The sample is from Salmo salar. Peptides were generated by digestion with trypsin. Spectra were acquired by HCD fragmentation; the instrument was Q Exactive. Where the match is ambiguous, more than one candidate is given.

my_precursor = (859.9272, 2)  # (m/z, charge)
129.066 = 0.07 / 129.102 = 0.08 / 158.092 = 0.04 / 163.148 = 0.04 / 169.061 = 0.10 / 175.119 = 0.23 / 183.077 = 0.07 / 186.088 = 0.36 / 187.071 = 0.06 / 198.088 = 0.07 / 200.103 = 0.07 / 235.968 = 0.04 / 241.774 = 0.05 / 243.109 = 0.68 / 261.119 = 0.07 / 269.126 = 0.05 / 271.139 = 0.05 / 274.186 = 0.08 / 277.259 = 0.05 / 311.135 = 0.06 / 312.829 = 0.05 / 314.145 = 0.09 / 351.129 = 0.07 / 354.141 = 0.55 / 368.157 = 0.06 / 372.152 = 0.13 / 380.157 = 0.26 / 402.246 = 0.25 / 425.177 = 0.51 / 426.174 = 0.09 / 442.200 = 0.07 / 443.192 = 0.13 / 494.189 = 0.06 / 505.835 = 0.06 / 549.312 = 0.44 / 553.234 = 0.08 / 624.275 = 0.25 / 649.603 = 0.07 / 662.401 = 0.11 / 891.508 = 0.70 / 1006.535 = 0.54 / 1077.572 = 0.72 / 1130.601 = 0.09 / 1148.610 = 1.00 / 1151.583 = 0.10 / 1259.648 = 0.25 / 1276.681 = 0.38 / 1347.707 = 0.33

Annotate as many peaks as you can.
175.119 -> y1, 274.186 -> y2, 402.246 -> y3, 549.312 -> y4, 662.401 -> y5, 891.508 -> y7, 1006.535 -> y8, 1077.572 -> y9, 1148.610 -> y10, 1276.681 -> y11, 1347.707 -> y12, 187.071 -> b2, 372.152 -> b4, 443.192 -> b5, 158.092 -> y1-NH3, 1130.601 -> y10-H2O, 1259.648 -> y11-NH3, 169.061 -> b2-H2O, 354.141 -> b4-H2O, 425.177 -> b5-H2O, 553.234 -> b6-H2O, 624.275 -> b7-H2O, 186.088 -> int(GQ), 200.103 -> int(QA), 243.109 -> int(GGQ), 271.139 -> int(AQA), 314.145 -> int(GGQA)

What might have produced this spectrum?
EGGQAQAADTQLFQVR [99%]

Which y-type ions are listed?
y1, y2, y3, y4, y5, y7, y8, y9, y10, y11 and y12.

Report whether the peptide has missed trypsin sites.
Zero.

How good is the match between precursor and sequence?
The deviation from the calculated m/z of 859.9265 is +0.9 ppm.